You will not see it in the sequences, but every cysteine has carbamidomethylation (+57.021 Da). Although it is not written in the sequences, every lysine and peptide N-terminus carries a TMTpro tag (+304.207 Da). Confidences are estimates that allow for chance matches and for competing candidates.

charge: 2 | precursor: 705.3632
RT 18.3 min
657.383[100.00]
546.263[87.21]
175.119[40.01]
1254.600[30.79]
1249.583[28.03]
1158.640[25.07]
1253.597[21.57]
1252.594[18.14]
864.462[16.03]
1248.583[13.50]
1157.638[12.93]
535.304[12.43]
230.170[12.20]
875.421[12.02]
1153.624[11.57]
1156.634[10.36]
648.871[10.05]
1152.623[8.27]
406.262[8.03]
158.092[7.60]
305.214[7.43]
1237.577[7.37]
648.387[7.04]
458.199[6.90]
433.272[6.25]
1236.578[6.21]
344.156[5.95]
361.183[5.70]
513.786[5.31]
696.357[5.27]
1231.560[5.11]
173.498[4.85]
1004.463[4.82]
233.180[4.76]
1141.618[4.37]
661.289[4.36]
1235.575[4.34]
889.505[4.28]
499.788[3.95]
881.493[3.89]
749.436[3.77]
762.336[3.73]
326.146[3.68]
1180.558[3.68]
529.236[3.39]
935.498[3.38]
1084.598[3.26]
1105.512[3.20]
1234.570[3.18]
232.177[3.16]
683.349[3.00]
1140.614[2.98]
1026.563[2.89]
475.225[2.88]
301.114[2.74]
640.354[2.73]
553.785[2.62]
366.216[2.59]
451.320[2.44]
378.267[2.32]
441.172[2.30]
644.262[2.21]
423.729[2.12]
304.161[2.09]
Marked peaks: 175.119 [y1 +R]; 304.161 [y2 +E]; 361.183 [y3 +G]; 475.225 [y4 +N]; 546.263 [y5 +A]; 661.289 [y6 +D]; 762.336 [y7 +T]; 875.421 [y8 +L]; 1004.463 [y9 +E]; 406.262 [b1 +T]; 535.304 [b2 +E]; 648.387 [b3 +L]; 749.436 [b4 +T]; 864.462 [b5 +D]; 935.498 [b6 +A]; 158.092 [y1-NH3]; 344.156 [y3-NH3]; 458.199 [y4-NH3]; 529.236 [y5-NH3]; 644.262 [y6-NH3]; 378.267 [a1]; 696.357 [precursor-H2O++]; 301.114 [int(DAN)]; 305.214 [whole tag]
Peptide: TELTDANGER
Reliability: 0.99
Runners-up: none found
Modifications: only the fixed ones
Formula: C51[13C]7H97N15[15N]2O23
Theoretical neutral mass: 1408.7119 Da
Matched intensity: 39%
Bond coverage: 9 of 9
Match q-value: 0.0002
Protein match: Disco-interacting protein 2 homolog C (Dip2c, D3ZZB0)

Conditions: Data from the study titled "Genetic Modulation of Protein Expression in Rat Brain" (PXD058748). Species: Rattus norvegicus. The sample: material: whole brain. The digest was prepared with trypsin. Spectra from Orbitrap Fusion, fragmentation method HCD.